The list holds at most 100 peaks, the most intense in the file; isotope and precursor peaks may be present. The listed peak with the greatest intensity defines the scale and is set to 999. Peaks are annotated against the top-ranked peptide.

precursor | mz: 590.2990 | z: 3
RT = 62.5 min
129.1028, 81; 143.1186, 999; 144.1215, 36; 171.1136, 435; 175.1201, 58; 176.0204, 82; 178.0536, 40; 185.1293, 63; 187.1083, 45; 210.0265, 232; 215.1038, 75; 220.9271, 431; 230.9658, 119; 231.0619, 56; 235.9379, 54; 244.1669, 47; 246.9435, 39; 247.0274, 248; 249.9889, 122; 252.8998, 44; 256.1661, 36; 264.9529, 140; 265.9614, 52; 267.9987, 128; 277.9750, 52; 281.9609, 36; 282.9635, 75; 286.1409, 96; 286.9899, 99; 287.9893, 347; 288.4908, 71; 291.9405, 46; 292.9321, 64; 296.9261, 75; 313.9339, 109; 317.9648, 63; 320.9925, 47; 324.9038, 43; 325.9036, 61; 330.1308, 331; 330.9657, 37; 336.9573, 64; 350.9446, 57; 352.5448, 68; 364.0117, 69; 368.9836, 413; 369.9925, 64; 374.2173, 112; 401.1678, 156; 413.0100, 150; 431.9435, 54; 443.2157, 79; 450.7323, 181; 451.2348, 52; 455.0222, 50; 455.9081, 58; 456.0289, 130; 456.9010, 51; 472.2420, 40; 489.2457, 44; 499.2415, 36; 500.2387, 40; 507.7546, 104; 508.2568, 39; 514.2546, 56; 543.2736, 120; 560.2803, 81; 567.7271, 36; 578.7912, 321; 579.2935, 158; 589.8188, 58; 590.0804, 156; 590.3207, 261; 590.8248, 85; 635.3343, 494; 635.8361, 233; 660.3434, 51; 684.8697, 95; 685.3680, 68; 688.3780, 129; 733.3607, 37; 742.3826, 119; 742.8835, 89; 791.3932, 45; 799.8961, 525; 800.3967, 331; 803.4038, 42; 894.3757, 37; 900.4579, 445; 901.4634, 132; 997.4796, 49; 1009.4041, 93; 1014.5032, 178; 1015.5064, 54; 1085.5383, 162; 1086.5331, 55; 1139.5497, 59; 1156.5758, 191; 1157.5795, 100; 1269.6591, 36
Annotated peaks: [(175.1201, "y1+ +R"), (374.2173, "y3+ +QA"), (489.2457, "y4+ +D"), (560.2803, "y5+ +A"), (688.3780, "y6+ +K"), (803.4038, "y7+ +D"), (900.4579, "y8+ +P"), (450.7323, "y8++"), (1014.5032, "y9+ +N"), (507.7546, "y9++"), (1085.5383, "y10+ +A"), (543.2736, "y10++"), (1156.5758, "y11+ +A"), (578.7912, "y11++"), (1269.6591, "y12+ +I"), (635.3343, "y12++"), (684.8697, "y13++ +V"), (742.3826, "y14++ +D"), (799.8961, "y15++ +D"), (171.1136, "b2+ +AV"), (286.1409, "b3+ +D"), (401.1678, "b4+ +D"), (500.2387, "b5+ +V"), (997.4796, "y9-NH3+"), (499.2415, "y9-NH3++"), (1139.5497, "y11-NH3+"), (143.1186, "a2+"), (472.2420, "a5+"), (185.1293, "IA internal"), (187.1083, "VD-CO internal"), (215.1038, "VD internal"), (231.0619, "DD internal"), (256.1661, "IAA internal"), (330.1308, "VDD internal"), (443.2157, "DDVI internal"), (144.1215, "a2+ isotope"), (451.2348, "y8++ isotope"), (508.2568, "y9++ isotope"), (579.2935, "y11++ isotope"), (635.8361, "y12++ isotope"), (685.3680, "y13++ isotope"), (742.8835, "y14++ isotope"), (800.3967, "y15++ isotope"), (901.4634, "y8+ isotope"), (1015.5064, "y9+ isotope"), (1086.5331, "y10+ isotope"), (1157.5795, "y11+ isotope")]
Proposed sequence: AVDDVIAANPDKADQAR
Certainty: confident, 99%
Modifications: none
Calculated mass: 1767.8751 Da
Order taken from the database: A1-V2, Q15-A16

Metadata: The proteins were cleaved with trypsin. Spectra from Q Exactive.